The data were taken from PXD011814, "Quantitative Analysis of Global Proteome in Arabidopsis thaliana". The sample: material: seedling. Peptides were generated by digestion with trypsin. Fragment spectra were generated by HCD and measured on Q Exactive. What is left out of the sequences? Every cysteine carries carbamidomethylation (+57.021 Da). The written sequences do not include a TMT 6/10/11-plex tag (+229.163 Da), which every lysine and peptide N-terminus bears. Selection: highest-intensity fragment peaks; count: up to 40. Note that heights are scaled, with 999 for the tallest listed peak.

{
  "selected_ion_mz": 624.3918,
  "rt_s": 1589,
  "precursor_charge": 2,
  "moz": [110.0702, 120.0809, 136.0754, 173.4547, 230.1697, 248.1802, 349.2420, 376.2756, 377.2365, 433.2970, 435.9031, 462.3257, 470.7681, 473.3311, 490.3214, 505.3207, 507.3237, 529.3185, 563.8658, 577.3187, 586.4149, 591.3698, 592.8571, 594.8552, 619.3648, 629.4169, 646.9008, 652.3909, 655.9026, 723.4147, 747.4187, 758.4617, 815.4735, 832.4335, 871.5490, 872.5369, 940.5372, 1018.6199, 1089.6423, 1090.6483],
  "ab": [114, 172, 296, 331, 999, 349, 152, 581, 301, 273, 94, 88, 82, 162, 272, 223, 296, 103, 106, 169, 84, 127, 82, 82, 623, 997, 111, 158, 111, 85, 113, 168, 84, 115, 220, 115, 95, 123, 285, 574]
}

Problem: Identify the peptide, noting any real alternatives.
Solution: FLEPVGK
Assignment confidence: very high, 98%

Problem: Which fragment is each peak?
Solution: 230.17 [whole tag], 629.42 [y4], 619.36 [b3], 376.28 [y1], 377.24 [b1], 433.30 [y2], 490.32 [b2], 871.55 [y6], 120.08 [imm. F], 758.46 [y5], 349.24 [a1], 591.37 [a3], 462.33 [a2]